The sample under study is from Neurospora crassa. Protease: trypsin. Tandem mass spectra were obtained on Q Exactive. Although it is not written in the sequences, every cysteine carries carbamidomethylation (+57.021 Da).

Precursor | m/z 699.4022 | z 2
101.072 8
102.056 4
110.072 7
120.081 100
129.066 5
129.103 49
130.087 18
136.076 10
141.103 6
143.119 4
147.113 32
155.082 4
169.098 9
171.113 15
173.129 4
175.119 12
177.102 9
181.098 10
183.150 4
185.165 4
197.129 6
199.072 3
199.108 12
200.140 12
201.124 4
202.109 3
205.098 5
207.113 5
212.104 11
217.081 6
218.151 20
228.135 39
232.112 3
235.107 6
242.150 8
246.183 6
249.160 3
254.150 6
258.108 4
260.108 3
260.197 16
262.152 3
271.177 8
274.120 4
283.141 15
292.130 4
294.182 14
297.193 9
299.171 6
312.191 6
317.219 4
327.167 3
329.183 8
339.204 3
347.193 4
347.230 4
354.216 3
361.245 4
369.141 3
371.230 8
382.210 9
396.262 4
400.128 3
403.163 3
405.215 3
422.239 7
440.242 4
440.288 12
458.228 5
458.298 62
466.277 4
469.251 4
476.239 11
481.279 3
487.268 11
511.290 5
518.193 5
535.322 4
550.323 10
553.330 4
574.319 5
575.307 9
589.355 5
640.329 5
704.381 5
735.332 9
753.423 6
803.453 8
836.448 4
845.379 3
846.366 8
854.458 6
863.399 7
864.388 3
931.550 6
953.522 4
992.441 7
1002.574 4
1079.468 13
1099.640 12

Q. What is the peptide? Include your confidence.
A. GGLAPAKVDELTVK 0.99

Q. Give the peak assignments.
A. [(102.056, "imm E"), (129.103, "y1-H2O"), (130.087, "y1-NH3"), (147.113, "y1"), (200.140, "a3"), (228.135, "b3"), (246.183, "y2"), (271.177, "a4"), (299.171, "b4"), (339.204, "b8-NH3++"), (347.230, "y3"), (466.277, "y8++"), (550.323, "y10++"), (589.355, "y5"), (704.381, "y6"), (803.453, "y7"), (931.550, "y8"), (1099.640, "y10")]